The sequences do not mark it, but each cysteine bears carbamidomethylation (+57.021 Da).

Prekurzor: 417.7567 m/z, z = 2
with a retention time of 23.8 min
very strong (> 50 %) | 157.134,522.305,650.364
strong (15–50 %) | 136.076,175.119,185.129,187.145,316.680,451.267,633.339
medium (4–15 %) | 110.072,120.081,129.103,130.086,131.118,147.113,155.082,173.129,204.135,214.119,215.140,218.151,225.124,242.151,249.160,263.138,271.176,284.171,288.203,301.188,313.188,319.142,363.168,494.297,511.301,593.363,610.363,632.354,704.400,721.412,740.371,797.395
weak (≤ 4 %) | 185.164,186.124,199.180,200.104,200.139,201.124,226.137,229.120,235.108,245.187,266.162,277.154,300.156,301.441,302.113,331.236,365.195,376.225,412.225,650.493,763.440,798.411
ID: LQVYIAK
Est. probability: 0.90
Elemental formula: C40H67N9O10; Monoisotopic mass: 833.5011 Da; Mass error: -2.7 ppm; Share of listed intensity explained: 16%; Bonds covered: 6 of 6; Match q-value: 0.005
Ions assigned: 129.103 -> y1-H2O | 130.086 -> y1-NH3 | 136.076 -> immonium Y | 147.113 -> y1 | 200.139 -> y2-H2O | 201.124 -> y2-NH3 | 218.151 -> y2 | 225.124 -> b2-NH3 | 242.151 -> b2 | 331.236 -> y3 | 494.297 -> y4 | 593.363 -> y5 | 704.400 -> y6-NH3 | 721.412 -> y6

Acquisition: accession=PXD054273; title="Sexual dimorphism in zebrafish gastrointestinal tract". The sample originates from Danio rerio. Recorded for this sample: material: gastrointestinal tract. Digested with trypsin. The peptide ions were fragmented by HCD; the mass spectrometer was Q Exactive HF.